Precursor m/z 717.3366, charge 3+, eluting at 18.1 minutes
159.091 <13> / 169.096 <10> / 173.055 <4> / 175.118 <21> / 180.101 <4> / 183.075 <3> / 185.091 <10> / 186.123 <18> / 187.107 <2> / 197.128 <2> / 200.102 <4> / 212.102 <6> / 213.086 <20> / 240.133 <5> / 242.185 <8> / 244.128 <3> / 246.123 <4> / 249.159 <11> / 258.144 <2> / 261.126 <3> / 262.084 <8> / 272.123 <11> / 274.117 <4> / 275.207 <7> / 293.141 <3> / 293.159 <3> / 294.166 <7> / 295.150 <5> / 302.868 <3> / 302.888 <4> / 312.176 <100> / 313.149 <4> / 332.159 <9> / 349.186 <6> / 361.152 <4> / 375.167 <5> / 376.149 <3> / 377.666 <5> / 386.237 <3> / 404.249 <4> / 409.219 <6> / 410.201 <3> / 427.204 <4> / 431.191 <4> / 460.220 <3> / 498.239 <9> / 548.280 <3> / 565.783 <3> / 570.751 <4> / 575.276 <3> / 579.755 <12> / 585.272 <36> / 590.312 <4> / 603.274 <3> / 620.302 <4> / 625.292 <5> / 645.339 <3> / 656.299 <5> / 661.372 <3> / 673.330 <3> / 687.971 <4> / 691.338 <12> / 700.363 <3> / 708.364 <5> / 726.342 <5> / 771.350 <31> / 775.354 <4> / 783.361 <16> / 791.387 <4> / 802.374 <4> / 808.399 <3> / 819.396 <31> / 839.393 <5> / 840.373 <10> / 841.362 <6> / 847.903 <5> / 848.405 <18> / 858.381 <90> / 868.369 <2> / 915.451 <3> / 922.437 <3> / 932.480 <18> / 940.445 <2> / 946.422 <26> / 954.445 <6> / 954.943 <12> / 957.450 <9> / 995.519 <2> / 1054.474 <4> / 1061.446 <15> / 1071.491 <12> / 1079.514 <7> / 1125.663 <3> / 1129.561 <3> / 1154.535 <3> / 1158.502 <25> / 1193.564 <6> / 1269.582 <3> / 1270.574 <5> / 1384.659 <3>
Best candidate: GDVYK(cam)AQIM(ox)NVSWSADHR (fair)
Ion assignments:
mz,ion
159.091,imm(W)
169.096,internal VS-H2O
173.055,b2
175.118,y1
187.107,internal VS
200.102,internal AQ
244.128,a3
246.123,internal SW-CO
261.126,internal IM(ox)
262.084,internal M(ox)N
272.123,b3
274.117,internal SW
293.141,y5 2+
294.166,y2-H2O
295.150,y2-NH3
312.176,y2
349.186,internal YK(cam)
361.152,internal M(ox)NV
375.167,internal IM(ox)N
377.666,y6-NH3 2+
410.201,b7 2+
427.204,y3
460.220,internal AQIM(ox)
498.239,y4
548.280,internal YK(cam)AQ
585.272,y5
603.274,b5-NH3
620.302,b5
673.330,b6-H2O
691.338,b6
771.350,y6
802.374,b7-NH3
819.396,b7
840.373,y7-H2O
841.362,y7-NH3
858.381,y7
915.451,b8-NH3
932.480,b8
957.450,y8
1054.474,y9-NH3
1071.491,y9
1079.514,b9
1129.561,b10-CH4SO
1154.535,y10-CH4SO
1193.564,b10

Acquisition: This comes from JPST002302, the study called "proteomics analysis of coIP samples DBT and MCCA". The analysed material came from Mus musculus. Digest: trypsin. Data were collected with HCD fragmentation on Q Exactive.